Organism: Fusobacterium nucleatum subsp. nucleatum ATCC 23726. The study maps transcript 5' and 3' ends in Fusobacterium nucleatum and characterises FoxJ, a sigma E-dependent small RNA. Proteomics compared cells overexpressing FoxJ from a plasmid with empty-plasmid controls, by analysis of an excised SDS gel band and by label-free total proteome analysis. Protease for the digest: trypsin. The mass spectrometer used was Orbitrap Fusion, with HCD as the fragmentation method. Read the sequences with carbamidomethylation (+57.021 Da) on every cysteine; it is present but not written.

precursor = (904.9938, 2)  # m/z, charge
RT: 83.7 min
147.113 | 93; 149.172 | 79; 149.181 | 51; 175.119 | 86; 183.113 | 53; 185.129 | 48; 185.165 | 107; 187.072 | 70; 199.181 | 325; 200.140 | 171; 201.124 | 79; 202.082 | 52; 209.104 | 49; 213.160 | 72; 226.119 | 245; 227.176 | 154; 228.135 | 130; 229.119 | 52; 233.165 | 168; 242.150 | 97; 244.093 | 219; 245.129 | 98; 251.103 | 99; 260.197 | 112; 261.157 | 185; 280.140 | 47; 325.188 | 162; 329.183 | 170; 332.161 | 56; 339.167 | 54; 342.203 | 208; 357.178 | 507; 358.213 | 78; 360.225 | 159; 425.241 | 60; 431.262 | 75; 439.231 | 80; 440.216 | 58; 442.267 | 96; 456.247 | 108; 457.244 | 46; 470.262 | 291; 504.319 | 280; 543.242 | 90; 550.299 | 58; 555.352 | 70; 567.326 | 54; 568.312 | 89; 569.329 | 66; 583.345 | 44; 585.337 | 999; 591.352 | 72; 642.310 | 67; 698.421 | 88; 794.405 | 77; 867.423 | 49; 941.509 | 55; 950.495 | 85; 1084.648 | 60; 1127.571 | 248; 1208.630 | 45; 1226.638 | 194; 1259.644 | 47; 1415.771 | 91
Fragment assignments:
147.113  y1 +K
261.157  y2 +N
360.225  y3 +V
585.337  y5 +PQ
698.421  y6 +L
941.509  y8 +EN
1127.571  y10 +GE
1226.638  y11 +V
227.176  b2 +LI
342.203  b3 +D
470.262  b5 +AG
583.345  b6 +I
568.312  y5-NH3
1208.630  y11-H2O
199.181  a2
442.267  a5
555.352  a6
242.150  internal-AGI
244.093  internal-DAG
325.188  internal-NLP
339.167  internal-ENL-H2O
357.178  internal-ENL
439.231  internal-PQVN
Candidate: LIDAGIVGEENLPQVNK (confidence 0.99)
Modifications: none | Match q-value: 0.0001